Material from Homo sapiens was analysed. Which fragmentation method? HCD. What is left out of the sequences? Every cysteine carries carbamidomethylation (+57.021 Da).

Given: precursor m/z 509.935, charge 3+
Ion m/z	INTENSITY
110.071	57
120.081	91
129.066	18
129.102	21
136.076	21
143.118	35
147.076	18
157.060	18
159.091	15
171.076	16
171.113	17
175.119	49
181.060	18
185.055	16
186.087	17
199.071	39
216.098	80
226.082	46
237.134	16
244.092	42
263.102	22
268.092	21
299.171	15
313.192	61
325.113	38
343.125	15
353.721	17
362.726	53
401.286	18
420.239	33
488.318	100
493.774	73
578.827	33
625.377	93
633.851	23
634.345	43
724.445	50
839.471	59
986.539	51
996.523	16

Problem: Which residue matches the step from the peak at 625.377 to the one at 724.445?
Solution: Peak-to-peak difference 99.068; matches valine (V), residue mass 99.068.

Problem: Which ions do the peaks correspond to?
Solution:
mz,ion
175.119,y1 +R
401.286,y3 +IL
488.318,y4 +S
625.377,y5 +H
313.192,y5++
724.445,y6 +V
362.726,y6++
839.471,y7 +D
420.239,y7++
986.539,y8 +F
493.774,y8++
578.827,y10++ +GL
244.092,b2 +NE
353.721,y6-H2O++
633.851,y11-H2O++
634.345,y11-NH3++
226.082,b2-H2O
216.098,a2
143.118,int(GL-CO)
171.113,int(GL)
186.087,int(QG)
237.134,int(VH)
263.102,int(FD)
299.171,int(QGL)
110.071,imm. H
120.081,imm. F

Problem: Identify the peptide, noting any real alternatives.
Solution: NEQGLFDVHSILR
Estimated confidence: secure
Not ruled out: -

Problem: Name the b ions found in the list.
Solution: b2.

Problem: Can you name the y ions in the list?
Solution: y1, y3, y4, y5, y6, y7, y8 and y10.